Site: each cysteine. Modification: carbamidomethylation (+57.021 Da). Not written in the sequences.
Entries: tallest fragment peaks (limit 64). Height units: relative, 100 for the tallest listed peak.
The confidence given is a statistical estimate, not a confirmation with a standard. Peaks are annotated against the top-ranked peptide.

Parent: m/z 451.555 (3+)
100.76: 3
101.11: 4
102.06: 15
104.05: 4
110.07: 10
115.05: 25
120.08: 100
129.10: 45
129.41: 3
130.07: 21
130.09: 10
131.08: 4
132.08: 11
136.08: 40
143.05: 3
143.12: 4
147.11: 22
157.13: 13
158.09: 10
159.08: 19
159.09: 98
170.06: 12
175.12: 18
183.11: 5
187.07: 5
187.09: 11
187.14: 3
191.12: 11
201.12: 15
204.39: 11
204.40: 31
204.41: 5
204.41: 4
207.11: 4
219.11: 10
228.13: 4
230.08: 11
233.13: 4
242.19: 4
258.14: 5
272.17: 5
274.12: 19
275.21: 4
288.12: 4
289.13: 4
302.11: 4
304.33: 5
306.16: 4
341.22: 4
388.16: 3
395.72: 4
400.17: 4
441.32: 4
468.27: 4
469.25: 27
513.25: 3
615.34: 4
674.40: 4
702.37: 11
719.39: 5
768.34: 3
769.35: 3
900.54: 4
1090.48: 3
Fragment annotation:
b2	115.05
imm F	120.08
internal AS-28	131.08
y1-17	158.09
internal AS	159.08
imm W	159.09
y1	175.12
internal FA-28	191.12
internal FA	219.11
b3	230.08
y2	272.17
internal DW-28	274.12
internal DW	302.11
y7^2	395.72
y4-17	468.27
y8^2	469.25
y5-17	615.34
y6-17	702.37
y6	719.39
Candidate: GGDWFASFGRPR (0.99)
Matched intensity: 50%; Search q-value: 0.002; Residues the ladder does not order: S7-R10

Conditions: Digested with trypsin. These spectra were measured on Q Exactive.